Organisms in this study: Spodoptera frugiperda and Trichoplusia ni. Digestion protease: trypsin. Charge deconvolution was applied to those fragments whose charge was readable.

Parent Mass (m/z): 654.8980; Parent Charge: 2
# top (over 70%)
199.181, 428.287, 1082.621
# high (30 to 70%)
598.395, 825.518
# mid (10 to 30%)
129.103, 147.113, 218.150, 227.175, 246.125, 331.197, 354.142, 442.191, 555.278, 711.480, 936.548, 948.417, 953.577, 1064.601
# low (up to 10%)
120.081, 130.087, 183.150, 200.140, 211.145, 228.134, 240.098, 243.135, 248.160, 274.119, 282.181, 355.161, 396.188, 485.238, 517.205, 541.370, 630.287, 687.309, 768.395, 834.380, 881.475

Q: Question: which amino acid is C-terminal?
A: That is lysine (K).

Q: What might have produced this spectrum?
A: IIEQNLGLPIAK
Est. probability: 0.99

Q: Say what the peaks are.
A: y1-H2O (129.103), y1-NH3 (130.087), y1 (147.113), int(LP-CO) (183.150), a2 (199.181), y2-H2O (200.140), int(LP) (211.145), y2 (218.150), b2 (227.175), int(NL) (228.134), int(IE) (243.135), int(PIA) (282.181), y4 (428.287), int(IEQN) (485.238), y5 (541.370), y6 (598.395), y7 (711.480), y8 (825.518), y9-NH3 (936.548), y9 (953.577), y10-H2O (1064.601), y10 (1082.621)

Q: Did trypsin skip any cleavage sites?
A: Missed cleavages: none.